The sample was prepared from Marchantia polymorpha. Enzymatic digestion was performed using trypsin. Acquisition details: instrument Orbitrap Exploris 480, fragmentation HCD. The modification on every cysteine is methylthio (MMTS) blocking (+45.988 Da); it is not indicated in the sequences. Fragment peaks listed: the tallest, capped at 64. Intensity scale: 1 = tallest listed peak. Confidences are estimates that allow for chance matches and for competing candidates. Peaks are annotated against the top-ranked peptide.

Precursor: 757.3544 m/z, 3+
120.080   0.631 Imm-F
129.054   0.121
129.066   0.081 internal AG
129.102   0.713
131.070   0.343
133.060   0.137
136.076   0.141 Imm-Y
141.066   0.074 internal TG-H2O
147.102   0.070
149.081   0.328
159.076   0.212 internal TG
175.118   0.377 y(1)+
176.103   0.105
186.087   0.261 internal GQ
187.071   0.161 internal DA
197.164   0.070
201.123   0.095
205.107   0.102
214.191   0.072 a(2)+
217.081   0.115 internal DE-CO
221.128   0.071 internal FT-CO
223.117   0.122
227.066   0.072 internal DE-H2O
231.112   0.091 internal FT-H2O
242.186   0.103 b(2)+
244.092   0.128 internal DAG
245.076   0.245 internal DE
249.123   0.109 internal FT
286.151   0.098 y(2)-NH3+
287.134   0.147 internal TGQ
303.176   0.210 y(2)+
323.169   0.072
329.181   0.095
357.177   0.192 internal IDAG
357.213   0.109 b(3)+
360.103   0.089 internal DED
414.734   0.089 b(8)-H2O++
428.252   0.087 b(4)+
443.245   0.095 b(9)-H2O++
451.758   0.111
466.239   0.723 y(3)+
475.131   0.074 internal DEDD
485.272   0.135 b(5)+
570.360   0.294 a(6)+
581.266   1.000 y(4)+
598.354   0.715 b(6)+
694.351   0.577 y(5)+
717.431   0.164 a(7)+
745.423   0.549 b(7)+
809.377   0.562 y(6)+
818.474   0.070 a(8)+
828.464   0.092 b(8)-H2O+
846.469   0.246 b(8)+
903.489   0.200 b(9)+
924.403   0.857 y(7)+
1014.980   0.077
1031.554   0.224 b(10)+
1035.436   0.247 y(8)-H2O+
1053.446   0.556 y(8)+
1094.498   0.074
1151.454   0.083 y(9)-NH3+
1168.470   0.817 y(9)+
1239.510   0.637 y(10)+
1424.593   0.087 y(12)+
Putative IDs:
1. KIDAGIFTGQADEDDIDYQR: 0.99
Modified residues: none | Elemental formula: C97H148N26O37 | Precursor mass error: -3.7 ppm | Matched intensity: 83% | Backbone bonds with an ion: 18 of 19 | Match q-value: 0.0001 | Neutral mass: 2269.041 Da